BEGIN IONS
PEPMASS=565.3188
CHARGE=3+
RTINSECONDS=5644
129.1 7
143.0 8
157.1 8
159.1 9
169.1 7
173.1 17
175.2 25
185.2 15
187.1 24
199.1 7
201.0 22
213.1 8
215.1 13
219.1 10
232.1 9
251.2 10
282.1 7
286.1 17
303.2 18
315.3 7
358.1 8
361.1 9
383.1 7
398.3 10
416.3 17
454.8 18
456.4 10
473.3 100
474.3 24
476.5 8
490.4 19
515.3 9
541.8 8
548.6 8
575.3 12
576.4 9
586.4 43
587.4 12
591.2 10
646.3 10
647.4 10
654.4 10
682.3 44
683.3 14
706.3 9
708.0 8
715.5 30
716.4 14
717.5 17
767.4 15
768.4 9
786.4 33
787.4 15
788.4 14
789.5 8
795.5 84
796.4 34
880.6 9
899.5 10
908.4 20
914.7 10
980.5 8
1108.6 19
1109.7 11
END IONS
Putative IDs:
1) RPEMPALLAELGLAGR: 99%
Modifications: none
Monoisotopic mass: 1692.9345 Da
Intensity explained: 65%
Protein's organism: Mycolicibacterium smegmatis
Precursor neutral mass: 1692.935 Da
Residues the ladder does not order: R1-E3, P5-A6
Ion assignments: 129.1 (a1); 157.1 (y1-H2O); 175.2 (y1); 232.1 (y2); 303.2 (y3); 383.1 (b3); 398.3 (y4-H2O or b7^2); 416.3 (y4); 454.8 (b8^2); 473.3 (y5); 474.3 (y5 M+1); 490.4 (b9^2); 586.4 (y6); 587.4 (y6 M+1); 591.2 (y12^2); 647.4 (y13-H2O^2); 654.4 (a6); 682.3 (b6); 683.3 (b6 M+1); 715.5 (y7); 716.4 (y7 M+1); 767.4 (a7); 786.4 (y8); 787.4 (y8 M+1); 795.5 (b7); 796.4 (b7 M+1); 899.5 (y9); 908.4 (b8); 1108.6 (b10); 1109.7 (b10 M+1)

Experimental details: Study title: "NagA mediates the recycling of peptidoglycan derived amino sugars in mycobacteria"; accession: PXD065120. The sample was sourced from Mycolicibacterium smegmatis. Conditions of this sample: material: whole cells; medium: Middlebrook 7H9; time: mid-exponential phase (OD600 0.8); genotype: wild type. Proteins were proteolysed with trypsin. Recorded on Orbitrap Fusion. Expect fragment mass errors of up to 0.5 m/z.